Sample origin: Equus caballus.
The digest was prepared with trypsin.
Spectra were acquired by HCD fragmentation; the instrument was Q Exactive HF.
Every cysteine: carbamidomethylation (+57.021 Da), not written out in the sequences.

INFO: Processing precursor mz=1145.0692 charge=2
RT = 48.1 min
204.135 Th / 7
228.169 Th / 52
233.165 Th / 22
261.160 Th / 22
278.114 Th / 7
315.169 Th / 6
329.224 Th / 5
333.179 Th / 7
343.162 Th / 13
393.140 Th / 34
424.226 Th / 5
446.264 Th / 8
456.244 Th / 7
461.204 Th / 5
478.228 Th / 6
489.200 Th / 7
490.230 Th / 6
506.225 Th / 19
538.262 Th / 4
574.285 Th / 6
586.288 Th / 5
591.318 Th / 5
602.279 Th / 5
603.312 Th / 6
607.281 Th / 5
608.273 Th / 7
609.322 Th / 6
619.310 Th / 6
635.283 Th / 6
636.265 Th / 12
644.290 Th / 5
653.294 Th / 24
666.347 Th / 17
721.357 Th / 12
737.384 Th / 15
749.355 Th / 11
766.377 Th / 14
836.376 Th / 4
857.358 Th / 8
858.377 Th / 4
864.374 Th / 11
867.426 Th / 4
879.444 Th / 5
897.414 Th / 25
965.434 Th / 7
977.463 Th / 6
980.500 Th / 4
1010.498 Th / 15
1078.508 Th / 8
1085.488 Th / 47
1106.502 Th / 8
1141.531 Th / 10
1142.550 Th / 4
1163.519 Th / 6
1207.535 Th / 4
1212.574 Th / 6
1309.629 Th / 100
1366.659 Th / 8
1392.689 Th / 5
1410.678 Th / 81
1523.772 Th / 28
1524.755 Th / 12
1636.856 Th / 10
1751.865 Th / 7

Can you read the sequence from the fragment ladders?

The neutral mass calculated from the precursor m/z 1145.0692 and charge 2+ is 2288.124 Da.

y ions, from the C-terminus, starting at water plus a proton (19.018):
y2 204.135: +185.117 = a gap (could be G + K, in either order)
y3 333.179: +129.044 = E
y4 446.264: +113.085 = L/I
y5 609.322: +163.058 = Y
y6 666.347: +57.025 = G
y7 737.384: +71.037 = A
y8 897.414: +160.030 = C(+57.02)
y9 1010.498: +113.084 = L/I
y10 1141.531: +131.033 = M
y11 1212.574: +71.043 = A
y12 1309.629: +97.055 = P
y13 1410.678: +101.049 = T
y14 1523.772: +113.094 = L/I
y15 1636.856: +113.084 = L/I
y16 1751.865: +115.009 = D
Subtracting the last y ion from MH+: 537.27 = a stretch of undetermined residues

Reading from the N-terminal end, the b series starts at a proton (1.007):
b2 261.160: +260.153 = a gap (could be F + L/I, in either order)
b3 424.226: +163.066 = Y
b4 538.262: +114.036 = N
b5 653.294: +115.032 = D
b6 766.377: +113.083 = L/I
b7 879.444: +113.067 = L/I
b8 980.500: +101.056 = T

These singly charged ions give only part of the sequence: [260.153]YNDLLTPAMLCAGYLE[185.117]. L = Leu or Ile.

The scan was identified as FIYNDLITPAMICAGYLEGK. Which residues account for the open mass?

FI weighs 260.152, for the gap of 260.153.
GK weighs 185.116, for the gap of 185.117.
Calculated mass 2288.122 Da; observed 2288.124 Da.

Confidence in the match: confident, 99%
What each peak is:
y12: 1309.629
y13: 1410.678
internal YND: 393.140
y14: 1523.772
y8: 897.414
b5: 653.294
b2: 261.160
a2: 233.165
internal IYND: 506.225
y6: 666.347
y9: 1010.498
y7: 737.384
b6: 766.377
internal NDL: 343.162
b5-NH3: 636.265
b6-NH3: 749.355
y10: 1141.531
y15: 1636.856
y4: 446.264
internal YN: 278.114
internal NDLI: 456.244
y2: 204.135
y3: 333.179
y16: 1751.865
y5: 609.322
y3-H2O: 315.169
b5-H2O: 635.283
y11: 1212.574
y5-H2O: 591.318
b7: 879.444
b3: 424.226
y13-H2O: 1392.689
internal PAMICA: 644.290
b8: 980.500
b4: 538.262
y16-H2O 2+: 867.426